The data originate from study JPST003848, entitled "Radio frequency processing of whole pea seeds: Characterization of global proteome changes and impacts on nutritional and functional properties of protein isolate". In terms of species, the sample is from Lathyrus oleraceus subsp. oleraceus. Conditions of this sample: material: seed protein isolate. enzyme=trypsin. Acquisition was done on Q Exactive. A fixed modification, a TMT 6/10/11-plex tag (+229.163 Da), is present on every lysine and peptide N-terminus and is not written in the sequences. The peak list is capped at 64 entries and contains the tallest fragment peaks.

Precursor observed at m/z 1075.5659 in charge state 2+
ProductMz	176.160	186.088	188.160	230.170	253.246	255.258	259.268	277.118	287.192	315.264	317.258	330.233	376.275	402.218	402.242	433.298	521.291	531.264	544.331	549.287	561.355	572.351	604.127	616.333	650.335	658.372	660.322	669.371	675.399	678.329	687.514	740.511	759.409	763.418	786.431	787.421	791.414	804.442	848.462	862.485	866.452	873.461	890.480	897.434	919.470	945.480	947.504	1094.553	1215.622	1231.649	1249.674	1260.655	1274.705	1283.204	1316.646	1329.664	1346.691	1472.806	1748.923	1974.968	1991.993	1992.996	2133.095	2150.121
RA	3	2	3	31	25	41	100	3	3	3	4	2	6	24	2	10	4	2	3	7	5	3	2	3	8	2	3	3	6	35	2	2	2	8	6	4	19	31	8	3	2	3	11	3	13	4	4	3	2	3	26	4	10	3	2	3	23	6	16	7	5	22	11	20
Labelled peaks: y1 +K (376.275), y2 +G (433.298), y3 +Q (561.355), y4 +N (675.399), y5 +E (804.442), y6 +N(deam) (919.470), y9 +GQR (1260.655), y11 +LV (1472.806), y13 +FE (1748.923), b1 +G (287.192), b2 +D (402.218), b3 +F (549.287), b4 +E (678.329), b5 +L (791.414), b6 +V (890.480), b7 +G (947.504), b9^2 +QR (616.333), b10 +N(deam) (1346.691), y3-NH3 (544.331), y4-NH3 (658.372), y5-H2O (786.431), y5-NH3 (787.421), y13-NH3^2 (866.452), b4-H2O (660.322), b10-NH3 (1329.664), a3 (521.291), a4 (650.335), a5 (763.418), a6 (862.485), parent (2150.121), int(GQ) (186.088), int(FE) (277.118), cleaved tag (230.170)
Assignment: GDFELVGQRN(deam)ENQGK [confident, 99%]
Modifications: deamidation on N10
Chemical formula: C86[13C]8H150N24[15N]2O31
Precursor mass error: +0.1 ppm
Precursor neutral mass: 2149.117 Da
Stretches of unproven order: Q8-R9